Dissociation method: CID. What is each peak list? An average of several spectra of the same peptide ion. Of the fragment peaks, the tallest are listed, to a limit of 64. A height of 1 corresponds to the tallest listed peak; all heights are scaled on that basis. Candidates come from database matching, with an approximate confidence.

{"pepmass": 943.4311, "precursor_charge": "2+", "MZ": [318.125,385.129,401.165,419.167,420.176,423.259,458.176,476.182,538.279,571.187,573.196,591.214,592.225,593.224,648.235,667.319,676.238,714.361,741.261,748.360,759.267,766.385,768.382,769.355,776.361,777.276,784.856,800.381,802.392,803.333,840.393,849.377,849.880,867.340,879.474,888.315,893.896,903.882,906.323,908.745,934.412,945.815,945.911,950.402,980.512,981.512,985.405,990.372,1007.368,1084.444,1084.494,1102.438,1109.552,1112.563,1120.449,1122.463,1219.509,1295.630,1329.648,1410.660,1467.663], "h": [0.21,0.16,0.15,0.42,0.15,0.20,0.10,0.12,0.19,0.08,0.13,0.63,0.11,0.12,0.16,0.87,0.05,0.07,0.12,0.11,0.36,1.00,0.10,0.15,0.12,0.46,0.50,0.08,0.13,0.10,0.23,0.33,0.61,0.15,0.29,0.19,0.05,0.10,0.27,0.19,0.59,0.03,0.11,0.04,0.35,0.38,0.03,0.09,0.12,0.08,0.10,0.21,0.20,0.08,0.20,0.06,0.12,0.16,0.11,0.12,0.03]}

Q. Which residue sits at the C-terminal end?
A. Residue: lysine (K).

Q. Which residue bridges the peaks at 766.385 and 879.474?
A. Spacing 113.089 -> leucine or isoleucine (L/I), residue mass 113.084.

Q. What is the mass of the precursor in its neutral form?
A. 1884.848 Da, calculated as (m/z − 1.00728) × 2.

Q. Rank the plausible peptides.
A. TSETGDGEETIVEDLYK - 0.99

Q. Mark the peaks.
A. y6+ at 766.385, y5+ at 667.319, b6+ at 591.214, y15++ isotope at 849.880, precursor-H2O++ at 934.412, y14++ at 784.856, b8+ at 777.276, b4+ at 419.167, y8+ isotope at 981.512, b8-H2O+ at 759.267, y8+ at 980.512, y15++ at 849.377, y7+ at 879.474, b9+ at 906.323, b3+ at 318.125, b11-H2O+ at 1102.438, b11+ at 1120.449, y3+ at 423.259, y9+ at 1109.552, b9-H2O+ at 888.315, y4+ at 538.279, b7+ at 648.235, y11+ at 1295.630, b4+ isotope at 420.176, b4-H2O+ at 401.165, b10+ at 1007.368, y12+ at 1410.660, b12+ at 1219.509, b6+ isotope at 592.225, b5-H2O+ at 458.176, y13+ at 1467.663

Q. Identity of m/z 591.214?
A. Identity of m/z 591.214: b6+ - the first 6 residues (TSETGD), charge 1+.